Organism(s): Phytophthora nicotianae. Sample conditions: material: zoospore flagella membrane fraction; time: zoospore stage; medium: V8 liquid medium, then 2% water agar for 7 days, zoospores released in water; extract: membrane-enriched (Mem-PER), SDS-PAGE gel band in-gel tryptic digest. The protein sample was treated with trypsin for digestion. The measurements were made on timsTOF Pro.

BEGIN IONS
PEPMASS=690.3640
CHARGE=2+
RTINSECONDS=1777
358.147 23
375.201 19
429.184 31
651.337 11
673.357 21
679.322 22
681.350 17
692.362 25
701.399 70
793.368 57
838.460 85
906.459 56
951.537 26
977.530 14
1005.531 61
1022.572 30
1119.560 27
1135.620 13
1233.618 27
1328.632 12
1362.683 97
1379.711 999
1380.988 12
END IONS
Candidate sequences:
1) C(pyrocam)TIALHNLVNNK (70%)
Annotation: {"parent": 1379.71, "y7": 838.46, "y6": 701.40, "b9": 1005.53, "b7": 793.37, "b8": 906.46, "b4": 429.18, "y9": 1022.57, "b10": 1119.56, "b11": 1233.62, "y8": 951.54, "b3": 358.15, "b6": 679.32, "y3": 375.20, "parent-H2O²⁺": 681.35, "a9": 977.53, "a6": 651.34}